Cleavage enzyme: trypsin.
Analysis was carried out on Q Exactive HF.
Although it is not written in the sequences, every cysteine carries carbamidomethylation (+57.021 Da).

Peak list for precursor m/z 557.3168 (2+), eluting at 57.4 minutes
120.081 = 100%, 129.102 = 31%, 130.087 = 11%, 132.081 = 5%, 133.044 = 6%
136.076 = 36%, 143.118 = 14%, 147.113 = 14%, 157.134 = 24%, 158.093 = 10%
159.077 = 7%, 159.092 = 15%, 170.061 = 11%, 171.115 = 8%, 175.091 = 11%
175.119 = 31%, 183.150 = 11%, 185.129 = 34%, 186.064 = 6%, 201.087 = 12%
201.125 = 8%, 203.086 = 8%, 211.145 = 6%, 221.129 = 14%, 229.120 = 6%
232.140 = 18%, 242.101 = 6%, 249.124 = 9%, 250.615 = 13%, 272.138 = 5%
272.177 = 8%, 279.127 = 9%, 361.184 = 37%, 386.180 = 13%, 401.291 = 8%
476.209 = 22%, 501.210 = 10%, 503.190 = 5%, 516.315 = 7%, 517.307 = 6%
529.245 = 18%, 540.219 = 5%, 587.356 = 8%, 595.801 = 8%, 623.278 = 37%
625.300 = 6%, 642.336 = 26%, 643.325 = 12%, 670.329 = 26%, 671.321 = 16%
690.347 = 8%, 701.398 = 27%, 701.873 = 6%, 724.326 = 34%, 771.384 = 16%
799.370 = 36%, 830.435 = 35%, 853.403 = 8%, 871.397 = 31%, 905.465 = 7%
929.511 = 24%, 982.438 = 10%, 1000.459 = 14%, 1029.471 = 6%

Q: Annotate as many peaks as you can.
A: y1 175.119; y3 401.291; y4 516.315; y5 587.356; y6 701.398; y7 830.435; y8 929.511; b2 185.129; y1-NH3 158.093; a2 157.134

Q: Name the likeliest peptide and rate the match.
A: LAVENADLLR
Match probability: 99%

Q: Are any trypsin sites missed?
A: Zero missed sites.

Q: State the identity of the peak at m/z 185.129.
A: m/z 185.129 is labelled b2, which refers to the first 2 residues (LA), charge 1+.